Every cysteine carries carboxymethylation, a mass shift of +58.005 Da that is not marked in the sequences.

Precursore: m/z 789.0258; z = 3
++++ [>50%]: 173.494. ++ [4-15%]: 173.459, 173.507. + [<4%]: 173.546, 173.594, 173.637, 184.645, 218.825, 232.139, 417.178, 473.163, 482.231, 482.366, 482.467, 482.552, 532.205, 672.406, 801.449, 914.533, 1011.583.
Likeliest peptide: DCPVSSYNEWDPLEEVIVGR, good
Mods: only the fixed ones; Chemical formula: C103H153N25O37S; Bond coverage: 5 of 19; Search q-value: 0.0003; From protein: Glycine amidinotransferase, mitochondrial (GATM, P50441); Protein positions: 63-82; Observed mass: 2364.056 Da
Matched peaks: y2+ (232.139), y6+ (672.406), y7+ (801.449), y8+ (914.533), y9+ (1011.583)

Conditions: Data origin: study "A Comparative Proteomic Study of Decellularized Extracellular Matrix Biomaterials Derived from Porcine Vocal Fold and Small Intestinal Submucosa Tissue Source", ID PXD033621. The sample was sourced from Sus scrofa. Conditions of this sample: material: vocal fold; treatment: native (not decellularized). The proteins were cleaved with trypsin. Acquired on Orbitrap Fusion.